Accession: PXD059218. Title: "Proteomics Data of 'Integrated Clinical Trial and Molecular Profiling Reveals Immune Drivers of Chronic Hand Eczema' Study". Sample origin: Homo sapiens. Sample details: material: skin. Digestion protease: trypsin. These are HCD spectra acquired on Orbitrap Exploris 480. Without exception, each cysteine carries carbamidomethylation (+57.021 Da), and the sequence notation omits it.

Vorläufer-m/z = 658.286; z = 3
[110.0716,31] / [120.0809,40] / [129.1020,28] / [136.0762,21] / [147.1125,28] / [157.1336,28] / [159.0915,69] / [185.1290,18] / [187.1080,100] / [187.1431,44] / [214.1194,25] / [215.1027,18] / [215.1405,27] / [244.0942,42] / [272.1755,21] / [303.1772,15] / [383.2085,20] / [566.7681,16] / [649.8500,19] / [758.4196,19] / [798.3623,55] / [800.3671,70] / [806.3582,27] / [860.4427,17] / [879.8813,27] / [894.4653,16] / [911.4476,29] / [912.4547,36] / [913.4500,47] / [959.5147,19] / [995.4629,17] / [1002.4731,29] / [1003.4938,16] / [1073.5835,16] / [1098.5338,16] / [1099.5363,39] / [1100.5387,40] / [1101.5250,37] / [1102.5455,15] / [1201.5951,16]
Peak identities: 147.1125 y1 | 995.4629 y8 | 566.7681 y9 2+ | 806.3582 y13 2+ | 879.8813 y14 2+ | 215.1027 b2 | 129.1020 y1-H2O | 187.1080 a2 | 110.0716 immonium H | 120.0809 immonium F
Best hit: DVM[Oxidation]CTAFHDNEETFLK
Posterior probability: 85%
Lower-ranked matches: anything else - 15%
PTMs: oxidation on M3 | Elemental formula: C84H125N21O30S2 | Theoretical neutral mass: 1971.8343 Da | Share of listed intensity explained: 27% | Bond coverage: 5 of 15 | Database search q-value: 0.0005 | Peptide ends: one end was not made by the enzyme